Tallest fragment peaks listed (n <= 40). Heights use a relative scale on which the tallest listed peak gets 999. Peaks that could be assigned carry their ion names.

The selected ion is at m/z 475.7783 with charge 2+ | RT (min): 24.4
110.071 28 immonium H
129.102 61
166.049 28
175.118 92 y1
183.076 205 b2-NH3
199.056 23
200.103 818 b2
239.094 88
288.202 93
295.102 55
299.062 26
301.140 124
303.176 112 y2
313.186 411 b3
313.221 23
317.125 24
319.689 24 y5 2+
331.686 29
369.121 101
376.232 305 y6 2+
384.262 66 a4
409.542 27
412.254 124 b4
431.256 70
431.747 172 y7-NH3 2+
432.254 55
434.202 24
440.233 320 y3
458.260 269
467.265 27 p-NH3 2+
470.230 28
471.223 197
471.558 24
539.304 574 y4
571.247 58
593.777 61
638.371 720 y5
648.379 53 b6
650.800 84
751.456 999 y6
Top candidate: AQLVVHQR (0.99)
Modified residues: none; Chemical formula: C41H71N15O11; Intensity explained: 76%; Bonds covered: 6 of 7; Protein: Zinc finger protein 684 (ZNF684, Q5T5D7); Position in protein: 228-235; Organism: Homo sapiens

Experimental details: organism=Homo sapiens. The protease used was trypsin. For these spectra the fragmentation method was HCD.